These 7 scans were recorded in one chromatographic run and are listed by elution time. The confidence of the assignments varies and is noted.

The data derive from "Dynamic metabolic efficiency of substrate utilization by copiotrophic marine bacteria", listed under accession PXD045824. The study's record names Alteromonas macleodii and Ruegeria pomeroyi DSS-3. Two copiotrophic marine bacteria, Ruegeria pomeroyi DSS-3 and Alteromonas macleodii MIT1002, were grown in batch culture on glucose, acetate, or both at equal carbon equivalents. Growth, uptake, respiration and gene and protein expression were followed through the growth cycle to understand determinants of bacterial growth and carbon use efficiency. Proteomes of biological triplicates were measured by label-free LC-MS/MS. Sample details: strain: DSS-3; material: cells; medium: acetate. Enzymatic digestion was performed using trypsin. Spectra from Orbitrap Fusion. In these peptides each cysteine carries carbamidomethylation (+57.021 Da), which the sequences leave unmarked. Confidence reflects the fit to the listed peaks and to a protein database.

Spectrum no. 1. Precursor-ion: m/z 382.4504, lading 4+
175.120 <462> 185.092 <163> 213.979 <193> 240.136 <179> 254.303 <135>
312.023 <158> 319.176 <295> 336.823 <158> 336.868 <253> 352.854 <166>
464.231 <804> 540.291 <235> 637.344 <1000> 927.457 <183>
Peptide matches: no confident match

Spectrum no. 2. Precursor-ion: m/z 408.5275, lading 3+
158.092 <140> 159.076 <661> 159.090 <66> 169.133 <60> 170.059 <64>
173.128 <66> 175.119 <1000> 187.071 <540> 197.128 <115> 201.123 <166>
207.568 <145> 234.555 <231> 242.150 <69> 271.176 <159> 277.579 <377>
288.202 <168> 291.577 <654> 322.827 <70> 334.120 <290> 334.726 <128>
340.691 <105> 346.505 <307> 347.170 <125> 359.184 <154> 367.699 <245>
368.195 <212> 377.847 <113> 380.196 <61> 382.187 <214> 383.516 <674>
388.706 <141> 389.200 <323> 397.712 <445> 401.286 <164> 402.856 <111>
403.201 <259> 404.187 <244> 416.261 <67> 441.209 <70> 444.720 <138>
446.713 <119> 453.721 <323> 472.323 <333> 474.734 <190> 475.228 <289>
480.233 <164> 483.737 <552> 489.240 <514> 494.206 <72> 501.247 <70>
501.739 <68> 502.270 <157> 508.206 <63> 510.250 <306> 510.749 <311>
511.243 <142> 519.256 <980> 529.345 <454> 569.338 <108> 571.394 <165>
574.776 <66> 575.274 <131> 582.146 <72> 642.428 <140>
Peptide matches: not identified

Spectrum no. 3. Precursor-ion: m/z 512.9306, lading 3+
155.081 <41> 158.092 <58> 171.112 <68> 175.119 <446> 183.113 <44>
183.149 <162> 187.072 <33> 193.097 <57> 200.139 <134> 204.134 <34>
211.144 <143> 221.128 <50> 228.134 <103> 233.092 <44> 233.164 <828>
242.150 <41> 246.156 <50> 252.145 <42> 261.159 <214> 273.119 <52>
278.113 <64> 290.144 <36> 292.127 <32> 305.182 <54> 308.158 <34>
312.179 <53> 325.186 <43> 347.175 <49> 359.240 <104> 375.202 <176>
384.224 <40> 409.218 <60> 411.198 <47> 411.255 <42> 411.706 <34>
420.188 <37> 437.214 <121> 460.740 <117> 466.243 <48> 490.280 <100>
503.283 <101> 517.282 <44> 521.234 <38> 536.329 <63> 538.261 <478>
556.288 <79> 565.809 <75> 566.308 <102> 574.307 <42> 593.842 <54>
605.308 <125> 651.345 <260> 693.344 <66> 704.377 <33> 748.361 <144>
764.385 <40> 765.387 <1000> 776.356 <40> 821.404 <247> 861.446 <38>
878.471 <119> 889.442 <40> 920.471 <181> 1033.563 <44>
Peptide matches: {"AGYNPLVGAHFFSR isolated at M+1": "90%"}
Mods: none | Bonds covered: 10 of 13 | Order not fixed by the main ion series: A1-Y3, F12-S13
Fragment matches:
175.119 → y1
409.218 → y3
556.288 → y4
693.344 → y5
347.175 → y5 2+
764.385 → y6
821.404 → y7
920.471 → y8
460.740 → y8 2+
1033.563 → y9
517.282 → y9 2+
565.809 → y10 2+
292.127 → b3
158.092 → y1-NH3
228.134 → int. VGA
325.186 → int. NPL
566.308 → y10 2+ isotope
765.387 → y6 isotope

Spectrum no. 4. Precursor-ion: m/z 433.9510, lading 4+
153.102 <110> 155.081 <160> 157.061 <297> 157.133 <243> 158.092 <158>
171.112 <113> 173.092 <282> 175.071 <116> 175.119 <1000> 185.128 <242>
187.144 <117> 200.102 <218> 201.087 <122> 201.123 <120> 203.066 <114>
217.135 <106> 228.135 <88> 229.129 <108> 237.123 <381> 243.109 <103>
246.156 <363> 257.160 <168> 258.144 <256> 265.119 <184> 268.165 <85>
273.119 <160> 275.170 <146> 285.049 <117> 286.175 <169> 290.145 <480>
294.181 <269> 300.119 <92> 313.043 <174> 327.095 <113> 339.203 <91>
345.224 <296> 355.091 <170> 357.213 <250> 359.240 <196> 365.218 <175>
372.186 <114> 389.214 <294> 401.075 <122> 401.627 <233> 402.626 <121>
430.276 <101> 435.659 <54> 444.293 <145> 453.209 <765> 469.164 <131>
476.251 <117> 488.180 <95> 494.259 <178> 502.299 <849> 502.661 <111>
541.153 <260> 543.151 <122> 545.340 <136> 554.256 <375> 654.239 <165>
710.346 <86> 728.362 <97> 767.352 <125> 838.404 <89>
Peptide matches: not identified

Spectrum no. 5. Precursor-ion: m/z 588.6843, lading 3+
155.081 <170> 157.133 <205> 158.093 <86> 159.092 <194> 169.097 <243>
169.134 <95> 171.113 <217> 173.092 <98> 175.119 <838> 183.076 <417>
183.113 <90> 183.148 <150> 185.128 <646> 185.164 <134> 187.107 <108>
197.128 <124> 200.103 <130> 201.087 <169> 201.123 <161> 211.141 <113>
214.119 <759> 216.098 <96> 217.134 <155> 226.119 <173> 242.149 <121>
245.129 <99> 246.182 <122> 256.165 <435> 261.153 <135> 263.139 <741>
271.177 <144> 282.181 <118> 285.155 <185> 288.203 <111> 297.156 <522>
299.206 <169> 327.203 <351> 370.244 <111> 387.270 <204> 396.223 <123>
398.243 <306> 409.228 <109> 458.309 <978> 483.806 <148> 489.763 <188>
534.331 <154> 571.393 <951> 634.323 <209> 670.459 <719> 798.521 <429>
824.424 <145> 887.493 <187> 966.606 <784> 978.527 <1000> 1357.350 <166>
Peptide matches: no confident match

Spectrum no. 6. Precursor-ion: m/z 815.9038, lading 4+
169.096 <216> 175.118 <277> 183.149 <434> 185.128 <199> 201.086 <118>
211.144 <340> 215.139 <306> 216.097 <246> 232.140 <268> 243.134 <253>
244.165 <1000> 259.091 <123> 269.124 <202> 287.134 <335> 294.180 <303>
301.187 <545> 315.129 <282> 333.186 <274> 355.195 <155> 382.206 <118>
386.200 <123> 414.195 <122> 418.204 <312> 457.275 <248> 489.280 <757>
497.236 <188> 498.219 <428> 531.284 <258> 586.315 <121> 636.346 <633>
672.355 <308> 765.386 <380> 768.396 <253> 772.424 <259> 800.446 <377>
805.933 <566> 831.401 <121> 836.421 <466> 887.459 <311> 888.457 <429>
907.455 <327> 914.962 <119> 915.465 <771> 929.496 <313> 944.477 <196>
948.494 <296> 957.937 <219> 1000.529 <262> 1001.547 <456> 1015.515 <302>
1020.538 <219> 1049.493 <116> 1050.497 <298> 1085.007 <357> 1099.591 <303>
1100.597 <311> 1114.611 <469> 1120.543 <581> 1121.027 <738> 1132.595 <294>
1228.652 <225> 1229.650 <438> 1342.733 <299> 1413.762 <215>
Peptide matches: unassigned
A peptide near this m/z would explain some peaks: AGADVVLNSFTDRDEDHALAAALAAEFGVSAR, 4+, precursor 815.65. Ions: y1 175.118, b4 315.129, y3 333.186, b5 414.195, y5 489.280, y6 636.346, y7 765.386, y8 836.421

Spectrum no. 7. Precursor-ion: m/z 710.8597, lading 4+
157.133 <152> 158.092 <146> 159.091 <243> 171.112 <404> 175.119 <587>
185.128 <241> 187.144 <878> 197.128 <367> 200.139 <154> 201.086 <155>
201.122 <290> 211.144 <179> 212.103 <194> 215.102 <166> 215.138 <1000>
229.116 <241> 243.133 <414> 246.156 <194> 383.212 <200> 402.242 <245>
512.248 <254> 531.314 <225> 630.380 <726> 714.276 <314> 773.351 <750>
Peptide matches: unidentified